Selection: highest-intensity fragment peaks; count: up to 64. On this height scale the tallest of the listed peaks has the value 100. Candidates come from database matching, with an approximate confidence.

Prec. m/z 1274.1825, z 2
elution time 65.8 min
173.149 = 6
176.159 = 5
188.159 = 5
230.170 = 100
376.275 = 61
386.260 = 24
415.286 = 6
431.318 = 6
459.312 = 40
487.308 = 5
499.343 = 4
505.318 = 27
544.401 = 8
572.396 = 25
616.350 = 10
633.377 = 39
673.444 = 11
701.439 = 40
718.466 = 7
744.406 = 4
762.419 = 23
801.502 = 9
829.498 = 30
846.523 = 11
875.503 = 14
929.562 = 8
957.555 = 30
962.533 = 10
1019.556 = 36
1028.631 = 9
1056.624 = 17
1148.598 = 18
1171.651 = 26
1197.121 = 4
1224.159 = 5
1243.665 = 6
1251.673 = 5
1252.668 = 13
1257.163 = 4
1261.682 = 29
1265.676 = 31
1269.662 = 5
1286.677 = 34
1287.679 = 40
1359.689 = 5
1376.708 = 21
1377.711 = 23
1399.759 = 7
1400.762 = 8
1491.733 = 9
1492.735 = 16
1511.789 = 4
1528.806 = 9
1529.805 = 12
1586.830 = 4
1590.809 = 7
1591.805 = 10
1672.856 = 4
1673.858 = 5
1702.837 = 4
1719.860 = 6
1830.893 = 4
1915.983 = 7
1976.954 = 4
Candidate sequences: {"TK[+229.1629]LEQQVDDLEGSLEQEK[+229.1629]": "98%"}
Modified residues: a TMT 6/10/11-plex tag on K2 and a TMT 6/10/11-plex tag on K18
Molecular formula: C103[13C]8H185N25[15N]2O40
Calculated mass: 2546.3481 Da
Precursor mass error: +0.9 ppm
Cleavages seen: 16 of 17
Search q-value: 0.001
Precursor neutral mass: 2546.350 Da
Stretches of unproven order: T1-K2
Explained peaks:
intact tag	230.170
y1	376.275
a2	431.318
b2	459.312
y2-H2O	487.308
y2	505.318
a3	544.401
b3	572.396
y3-NH3	616.350
y3	633.377
a4	673.444
b4	701.439
y4-H2O	744.406
y4	762.419
a5	801.502
b5	829.498
y5	875.503
a6	929.562
b6	957.555
y6	962.533
y7	1019.556
a7	1028.631
b7	1056.624
y8	1148.598
b8	1171.651
y9-H2O	1243.665
y9	1261.682
p-NH3^2+	1265.676
b9-NH3	1269.662
b9	1286.677
b9 isotope	1287.679
y10-NH3	1359.689
y10	1376.708
y10 isotope	1377.711
b10	1399.759
b10 isotope	1400.762
y11	1491.733
y11 isotope	1492.735
b11-NH3	1511.789
b11	1528.806
b11 isotope	1529.805
y12	1590.809
y12 isotope	1591.805
b13	1672.856
b13 isotope	1673.858

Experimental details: Sample origin: Mus musculus. Sample conditions: strain: C57BL/6J; material: quadriceps muscle; extract: TiO2 phosphopeptide enrichment (acetyl-lysine flow-through); sex: female; mixed groups: young, aged, aged + Corylin, pooled reference. The sample was digested using trypsin. What were the spectra measured on? Orbitrap Fusion Lumos.